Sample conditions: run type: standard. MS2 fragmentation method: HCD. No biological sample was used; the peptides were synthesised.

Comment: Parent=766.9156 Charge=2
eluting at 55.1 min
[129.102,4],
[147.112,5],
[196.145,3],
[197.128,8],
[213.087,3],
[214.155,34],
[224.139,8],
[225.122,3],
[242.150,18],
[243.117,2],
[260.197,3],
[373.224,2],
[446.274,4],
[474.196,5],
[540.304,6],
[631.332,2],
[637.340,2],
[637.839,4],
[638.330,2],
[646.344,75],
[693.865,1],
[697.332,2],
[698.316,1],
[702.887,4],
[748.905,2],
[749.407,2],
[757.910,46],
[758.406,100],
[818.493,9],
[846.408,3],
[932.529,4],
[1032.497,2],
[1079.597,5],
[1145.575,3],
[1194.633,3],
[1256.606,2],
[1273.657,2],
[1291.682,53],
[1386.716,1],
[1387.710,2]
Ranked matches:
1. QLPDFNPFKWLK (confident)
Elemental formula: C76H109N17O17; Monoisotopic mass: 1531.8187 Da; Precursor mass error: -1.4 ppm; Matched intensity: 93%; Bond coverage: 9 of 11; Residues whose order the peaks leave open: P7-K9
Fragment matches:
y1 147.112
y2 260.197
y3 446.274
y6 818.493
y7 932.529
y8 1079.597
y8++ 540.304
y9 1194.633
y10 1291.682
y10++ 646.344
y11++ 702.887
b2 242.150
b11 1386.716
b11++ 693.865
y1-H2O 129.102
y10-H2O++ 637.340
y10-NH3++ 637.839
b2-H2O 224.139
b2-NH3 225.122
b6-H2O 697.332
b6-NH3 698.316
b10-NH3 1256.606
a2 214.155
precursor-H2O++ 757.910
precursor-NH3++ 758.406
int(PD) 213.087
int(PFK) 373.224
int(PDFN) 474.196
b11 13C 1387.710